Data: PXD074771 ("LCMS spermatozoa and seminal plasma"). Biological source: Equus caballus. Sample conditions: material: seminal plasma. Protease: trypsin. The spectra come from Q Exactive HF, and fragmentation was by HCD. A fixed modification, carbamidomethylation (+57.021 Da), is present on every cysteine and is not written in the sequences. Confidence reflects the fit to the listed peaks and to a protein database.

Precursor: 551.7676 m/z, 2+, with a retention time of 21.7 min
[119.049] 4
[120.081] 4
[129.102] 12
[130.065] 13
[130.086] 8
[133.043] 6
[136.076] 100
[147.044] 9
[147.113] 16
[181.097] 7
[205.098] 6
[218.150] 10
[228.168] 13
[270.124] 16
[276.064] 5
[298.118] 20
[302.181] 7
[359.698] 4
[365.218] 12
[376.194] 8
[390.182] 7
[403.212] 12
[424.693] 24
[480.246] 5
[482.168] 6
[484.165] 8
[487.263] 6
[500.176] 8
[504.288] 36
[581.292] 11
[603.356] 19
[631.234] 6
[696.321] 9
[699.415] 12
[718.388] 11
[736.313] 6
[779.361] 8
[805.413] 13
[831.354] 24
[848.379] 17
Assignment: [Gln->pyro-Glu]-QWSDVSNRK [very high]
Chemical formula: C47H71N15O16
Monoisotopic mass: 1101.5203 Da
Error: +0.3 ppm
Bond coverage: 5 of 8
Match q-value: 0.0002
Protein's organism: Equus caballus
Observed mass: 1101.521 Da
Peak identities: {"129.102": "y1-H2O", "130.086": "y1-NH3", "147.113": "y1", "270.124": "a2", "298.118": "b2", "302.181": "y5++", "359.698": "y6++", "403.212": "y7++", "482.168": "b4-H2O", "487.263": "y4-NH3", "500.176": "b4", "504.288": "y4", "603.356": "y5", "718.388": "y6", "805.413": "y7"}